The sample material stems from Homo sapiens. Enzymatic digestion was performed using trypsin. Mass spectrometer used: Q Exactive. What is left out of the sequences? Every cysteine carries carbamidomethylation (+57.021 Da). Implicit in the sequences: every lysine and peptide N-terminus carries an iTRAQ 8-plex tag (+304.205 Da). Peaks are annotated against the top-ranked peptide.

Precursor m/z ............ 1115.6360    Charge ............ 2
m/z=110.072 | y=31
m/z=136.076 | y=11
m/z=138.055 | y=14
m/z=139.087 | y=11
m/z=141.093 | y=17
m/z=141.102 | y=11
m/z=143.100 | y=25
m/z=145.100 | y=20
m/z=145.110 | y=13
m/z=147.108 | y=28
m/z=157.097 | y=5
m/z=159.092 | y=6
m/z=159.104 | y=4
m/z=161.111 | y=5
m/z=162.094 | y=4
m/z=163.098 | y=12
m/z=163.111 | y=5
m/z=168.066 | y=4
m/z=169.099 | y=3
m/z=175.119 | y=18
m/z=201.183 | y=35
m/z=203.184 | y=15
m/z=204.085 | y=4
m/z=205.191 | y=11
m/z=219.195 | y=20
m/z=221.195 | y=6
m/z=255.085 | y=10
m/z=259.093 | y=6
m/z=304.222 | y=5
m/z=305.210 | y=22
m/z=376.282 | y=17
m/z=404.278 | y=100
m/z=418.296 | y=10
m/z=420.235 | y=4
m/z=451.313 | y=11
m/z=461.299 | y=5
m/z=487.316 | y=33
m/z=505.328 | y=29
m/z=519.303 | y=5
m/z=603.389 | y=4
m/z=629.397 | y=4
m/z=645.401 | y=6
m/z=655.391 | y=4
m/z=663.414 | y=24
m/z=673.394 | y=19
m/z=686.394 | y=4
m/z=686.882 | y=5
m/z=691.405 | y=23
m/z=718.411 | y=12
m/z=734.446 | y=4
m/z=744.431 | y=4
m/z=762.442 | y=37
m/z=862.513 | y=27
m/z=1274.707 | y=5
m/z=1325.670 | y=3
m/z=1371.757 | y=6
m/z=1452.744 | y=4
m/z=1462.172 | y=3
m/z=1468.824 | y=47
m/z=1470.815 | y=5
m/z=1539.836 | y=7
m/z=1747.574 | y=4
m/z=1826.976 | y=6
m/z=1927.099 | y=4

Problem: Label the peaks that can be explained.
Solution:
y1 +R	175.119
y7	862.513
y11	1274.707
y12 +P	1371.757
y13 +P	1468.824
y14 +A	1539.836
y16 +TW	1826.976
b1 +V	404.278
b2 +T	505.328
b3 +W	691.405
b4 +A	762.442
b2-H2O	487.316
b3-H2O	673.394
b4-H2O	744.431
a1	376.282
a3	663.414
a4	734.446
internal-AP-CO	141.102
internal-AP	169.099
Imm-W	159.092
cleaved tag	305.210

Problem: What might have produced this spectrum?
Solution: VTWAPPPSIDLTNFLVR
Probability correct: 90%

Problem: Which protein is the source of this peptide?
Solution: Fibronectin (FN1, P02751), residues 1376 to 1392.